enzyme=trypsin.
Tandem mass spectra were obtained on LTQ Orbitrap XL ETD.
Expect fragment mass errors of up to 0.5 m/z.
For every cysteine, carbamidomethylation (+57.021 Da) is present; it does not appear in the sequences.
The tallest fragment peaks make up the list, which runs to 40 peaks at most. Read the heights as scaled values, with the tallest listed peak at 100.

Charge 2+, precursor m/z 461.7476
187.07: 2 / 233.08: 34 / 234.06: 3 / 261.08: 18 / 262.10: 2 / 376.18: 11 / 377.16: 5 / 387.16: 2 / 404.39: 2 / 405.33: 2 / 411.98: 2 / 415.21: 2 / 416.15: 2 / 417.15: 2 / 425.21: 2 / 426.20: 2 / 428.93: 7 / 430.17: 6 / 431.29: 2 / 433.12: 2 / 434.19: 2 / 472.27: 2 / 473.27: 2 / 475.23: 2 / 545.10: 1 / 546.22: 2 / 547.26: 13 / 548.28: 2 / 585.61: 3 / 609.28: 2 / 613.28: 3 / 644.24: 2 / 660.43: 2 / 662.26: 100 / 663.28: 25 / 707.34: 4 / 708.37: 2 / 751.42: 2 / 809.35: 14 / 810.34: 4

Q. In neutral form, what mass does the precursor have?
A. Using (m/z − 1.00728) × 2, the mass is 921.481 Da.

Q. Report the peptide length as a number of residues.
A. Length: 8 residues.

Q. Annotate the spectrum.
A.
| m/z | ion |
|---|---|
| 377.16 | y3+ |
| 547.26 | y5+ |
| 662.26 | y6+ |
| 809.35 | y7+ |
| 261.08 | b2+ |
| 376.18 | b3+ |
| 475.23 | b4+ |
| 546.22 | b5+ |
| 644.24 | y6-H2O+ |
| 233.08 | a2+ |
| 548.28 | y5+ isotope |
| 663.28 | y6+ isotope |
| 810.34 | y7+ isotope |

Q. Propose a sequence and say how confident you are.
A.
  LFDVATEK - 99%

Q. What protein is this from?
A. 60S ribosomal protein L7a (TCDM_01690, V5DPU1), residues 155 to 162.